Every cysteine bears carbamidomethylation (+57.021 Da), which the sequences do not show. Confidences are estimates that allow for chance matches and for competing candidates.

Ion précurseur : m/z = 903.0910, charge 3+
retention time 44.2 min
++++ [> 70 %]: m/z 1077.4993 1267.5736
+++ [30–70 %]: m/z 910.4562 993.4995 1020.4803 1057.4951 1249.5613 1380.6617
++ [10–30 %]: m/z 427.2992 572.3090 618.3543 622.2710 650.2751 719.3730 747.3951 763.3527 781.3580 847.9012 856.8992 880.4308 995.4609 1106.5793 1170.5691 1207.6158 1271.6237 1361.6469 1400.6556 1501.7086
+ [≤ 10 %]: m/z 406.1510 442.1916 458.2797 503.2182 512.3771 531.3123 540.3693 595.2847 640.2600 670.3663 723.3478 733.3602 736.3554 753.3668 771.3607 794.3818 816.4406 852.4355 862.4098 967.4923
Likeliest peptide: EM(ox)FPFLVDPNTETLM(ox)YESGDIVK (firm)
Modifications: oxidation on M2 and oxidation on M15 | Calculated mass: 2706.2445 Da | Precursor error: +2.5 ppm | Intensity explained: 52% | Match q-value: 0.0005 | Neutral mass: 2706.251 Da | Stretches of unproven order: E1-F5, P9-N10, G19-K23
Interpreted peaks:
1020.48: y18²⁺
910.46: y8
1057.50: y9
572.31: internal-PFLVD
1501.71: y13
1271.62: y11
1170.57: y10
1207.62: y11-CH4SO
880.43: b7
747.40: y7
618.35: y6
781.36: b6
1106.58: y10-CH4SO
1400.66: y12
856.90: y15²⁺
650.28: b5-H2O
995.46: b8
847.90: y15-H2O²⁺
763.35: b6-H2O
406.15: b3-H2O
753.37: a6
862.41: b7-H2O
531.31: y5
852.44: a7
442.19: internal-PNTE

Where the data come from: The material is from Arabidopsis thaliana. Experimental condition: strain: Col-0; time: 2.5 weeks growth; medium: soil, 16 hour photoperiod. The protein sample was treated with trypsin for digestion. For these measurements the instrument was Q Exactive.